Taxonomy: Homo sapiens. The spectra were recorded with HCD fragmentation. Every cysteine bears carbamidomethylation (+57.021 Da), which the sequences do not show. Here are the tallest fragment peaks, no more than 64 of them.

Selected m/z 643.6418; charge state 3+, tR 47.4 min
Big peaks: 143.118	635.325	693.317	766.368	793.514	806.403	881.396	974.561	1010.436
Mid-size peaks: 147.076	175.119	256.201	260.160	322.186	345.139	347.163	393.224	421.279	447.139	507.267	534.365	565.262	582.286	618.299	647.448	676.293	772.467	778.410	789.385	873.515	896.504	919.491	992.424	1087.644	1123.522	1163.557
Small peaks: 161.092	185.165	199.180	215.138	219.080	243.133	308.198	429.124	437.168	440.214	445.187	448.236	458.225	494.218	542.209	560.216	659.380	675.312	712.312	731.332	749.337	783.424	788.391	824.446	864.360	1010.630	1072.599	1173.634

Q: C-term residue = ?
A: Arginine, R.

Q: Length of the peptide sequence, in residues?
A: Residues: 16.

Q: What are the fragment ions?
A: y1 +R (175.119); y2 +F (322.186); y3 +A (393.224); y4 +N (507.267); y5 +Q (635.325); y6 +M (766.368); y7 +D (881.396); y8 +E (1010.436); y9 +L (1123.522); b4 (494.218); b5 +A (565.262); b6 +Q (693.317); b6++ (347.163); b7 +L (806.403); b8 +L (919.491); b10 +ED (1163.557); b10++ (582.286); y5-NH3 (618.299); y6-NH3 (749.337); y7-NH3 (864.360); y8-H2O (992.424); b6-H2O (675.312); b6-NH3 (676.293); b7-H2O (788.391); b7-NH3 (789.385); a7 (778.410); int LE-CO (215.138); int LE (243.133); int SDYA (437.168); int MQNA (445.187)

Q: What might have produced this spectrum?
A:
- KSDYAQLLEDMQNAFR [near certain, 99%]

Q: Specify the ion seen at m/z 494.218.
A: m/z 494.218 represents b4, namely the first 4 residues (KSDY), charge 1+.

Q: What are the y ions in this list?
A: y1, y2, y3, y4, y5, y6, y7, y8 and y9.